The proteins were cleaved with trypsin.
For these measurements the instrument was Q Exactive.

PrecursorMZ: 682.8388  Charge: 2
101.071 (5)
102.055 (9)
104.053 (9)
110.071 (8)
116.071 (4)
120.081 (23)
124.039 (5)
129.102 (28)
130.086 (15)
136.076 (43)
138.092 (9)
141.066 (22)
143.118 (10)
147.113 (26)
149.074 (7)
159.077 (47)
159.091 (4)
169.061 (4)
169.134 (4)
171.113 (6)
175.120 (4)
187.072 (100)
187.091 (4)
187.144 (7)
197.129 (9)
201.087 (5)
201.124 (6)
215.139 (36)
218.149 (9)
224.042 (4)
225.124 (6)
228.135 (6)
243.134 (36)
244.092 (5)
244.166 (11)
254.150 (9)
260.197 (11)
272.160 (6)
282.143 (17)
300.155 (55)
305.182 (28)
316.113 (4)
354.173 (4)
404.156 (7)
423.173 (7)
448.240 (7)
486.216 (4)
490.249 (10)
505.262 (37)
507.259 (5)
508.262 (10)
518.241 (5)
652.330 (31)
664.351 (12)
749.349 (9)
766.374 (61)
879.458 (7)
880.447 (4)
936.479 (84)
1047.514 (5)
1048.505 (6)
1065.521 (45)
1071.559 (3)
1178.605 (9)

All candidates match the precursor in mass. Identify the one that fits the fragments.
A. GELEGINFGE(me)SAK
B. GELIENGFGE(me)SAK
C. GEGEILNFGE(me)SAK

Answer: A
b and y ions matched to peaks: 14 for A, 10 for B and 12 for C.

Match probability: 90%
Identified fragments: 187.07: b2; 936.48: y9; 766.37: y7; 300.16: b3; 159.08: a2; 1065.52: y10; 505.26: y5; 215.14: internal-EL-CO; 243.13: internal-EL; 652.33: y6; 305.18: y3; 129.10: y1-H2O; 147.11: y1; 120.08: immonium F; 282.14: b3-H2O; 130.09: y1-NH3; 143.12: internal-GI-CO; 218.15: y2; 102.06: immonium E; 1178.61: y11; 749.35: y7-NH3; 448.24: y4; 879.46: y8; 171.11: internal-GI; 272.16: a3; 1048.51: y10-NH3; 225.12: internal-EL-H2O; 201.12: y2-NH3; 228.14: internal-IN; 1047.51: y10-H2O; 201.09: internal-GE(me); 169.06: b2-H2O; 486.22: b5